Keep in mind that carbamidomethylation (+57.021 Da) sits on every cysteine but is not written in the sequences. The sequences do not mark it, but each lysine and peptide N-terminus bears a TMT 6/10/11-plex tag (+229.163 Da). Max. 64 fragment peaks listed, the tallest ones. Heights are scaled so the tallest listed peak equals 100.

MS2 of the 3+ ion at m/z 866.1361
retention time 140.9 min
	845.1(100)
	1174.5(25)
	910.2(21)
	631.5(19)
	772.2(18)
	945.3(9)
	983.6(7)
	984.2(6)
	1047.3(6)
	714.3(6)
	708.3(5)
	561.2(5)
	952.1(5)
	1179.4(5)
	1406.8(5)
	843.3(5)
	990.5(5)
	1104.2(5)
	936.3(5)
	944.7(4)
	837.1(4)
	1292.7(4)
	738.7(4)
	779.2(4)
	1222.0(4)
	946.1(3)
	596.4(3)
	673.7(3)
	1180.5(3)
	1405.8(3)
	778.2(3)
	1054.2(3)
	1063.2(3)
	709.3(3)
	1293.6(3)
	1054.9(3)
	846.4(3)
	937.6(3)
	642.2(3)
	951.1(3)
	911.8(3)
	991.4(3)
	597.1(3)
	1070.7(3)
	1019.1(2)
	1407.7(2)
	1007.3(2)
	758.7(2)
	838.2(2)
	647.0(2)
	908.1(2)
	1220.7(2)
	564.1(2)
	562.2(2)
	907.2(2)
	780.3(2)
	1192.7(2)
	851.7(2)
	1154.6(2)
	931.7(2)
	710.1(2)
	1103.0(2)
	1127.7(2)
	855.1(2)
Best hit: YMLTVVQDILHFEM(ox)PASK
Confidence: firm, 99%
Other candidates: nothing close
Elemental formula: C113[13C]8H192N24[15N]2O32S2 | Backbone bonds with an ion: 8 of 17 | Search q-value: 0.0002 | Protein: Microsomal triglyceride transfer protein large subunit (Mttp, O08601) | Position in protein: 573-590 | Observed mass: 2595.386 Da | Residues whose order the peaks leave open: Y1-V6, Q7-D8, P15-K18
Peaks accounted for:
631.5 → y4
772.2 → b11²⁺
778.2 → y5
845.1 → b12²⁺
910.2 → b13²⁺
936.3 → b6
983.6 → b14²⁺
1174.5 → y8-NH3
1179.4 → b8
1180.5 → b8 isotope
1292.7 → b9
1293.6 → b9 isotope
1405.8 → b10

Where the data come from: Sample origin: Mus musculus. Recorded for this sample: material: liver; strain: Collaborative Cross inbred strains (mixed); mixed: 10 Collaborative Cross mice of both sexes plus pooled reference channel. Proteins were subjected to digestion with trypsin. Data were collected with CID fragmentation on Orbitrap Fusion Lumos. MS2 resolution: low (0.5 m/z tolerance).